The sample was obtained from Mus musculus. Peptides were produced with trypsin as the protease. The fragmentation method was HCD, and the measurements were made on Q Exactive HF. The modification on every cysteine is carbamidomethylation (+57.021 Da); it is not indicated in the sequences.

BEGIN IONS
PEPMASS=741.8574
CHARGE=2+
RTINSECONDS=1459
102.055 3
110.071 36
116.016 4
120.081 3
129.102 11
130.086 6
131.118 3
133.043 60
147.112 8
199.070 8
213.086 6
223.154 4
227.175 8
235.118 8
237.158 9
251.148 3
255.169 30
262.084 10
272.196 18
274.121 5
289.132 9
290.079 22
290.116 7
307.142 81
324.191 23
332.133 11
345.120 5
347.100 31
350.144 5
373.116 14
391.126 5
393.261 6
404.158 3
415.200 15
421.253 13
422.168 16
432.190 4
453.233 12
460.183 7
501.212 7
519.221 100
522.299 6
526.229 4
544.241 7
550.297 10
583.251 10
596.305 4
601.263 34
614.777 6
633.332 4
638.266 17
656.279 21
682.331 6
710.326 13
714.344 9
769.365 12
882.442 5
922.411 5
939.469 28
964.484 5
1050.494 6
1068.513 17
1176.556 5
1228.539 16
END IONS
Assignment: (fo)-LLCEGLLHPDCK [0.90]
Modifications: formylation on the N-terminus | Calculated mass: 1481.7007 Da | Precursor mass error: -0.3 ppm | Intensity explained: 83% | Bond coverage: 10 of 11 | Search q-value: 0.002 | Protein: NACHT, LRR and PYD domains-containing protein 3 (Nlrp3, Q8R4B8) | Position in protein: 928-939 | Organism: Mus musculus
Assigned peaks:
ion	m/z
y4	519.221
y2	307.142
imm C(cam)	133.043
imm H	110.071
b5	601.263
CEG internal	347.100
b2	255.169
y8	939.469
CE internal	290.079
y5	656.279
y9	1068.513
y5-H2O	638.266
y10	1228.539
y3	422.168
b3	415.200
PDC internal	373.116
GLLH internal	421.253
y6	769.365
y1-H2O	129.102
b5-H2O	583.251
CE-CO internal	262.084
b6	714.344
b2-H2O	237.158
y2-H2O	289.132
y1	147.112
a2	227.175
HP internal	235.118
b4	544.241
LCEG internal	460.183
y2-NH3	290.116
y4-H2O	501.212
y10++	614.777
y9-H2O	1050.494
PD internal	213.086
y1-NH3	130.086
b10	1176.556
HPD internal	350.144
LC internal	274.121
b8	964.484
y7	882.442
LH-CO internal	223.154
b4-H2O	526.229
y3-H2O	404.158
LH internal	251.148
imm E	102.055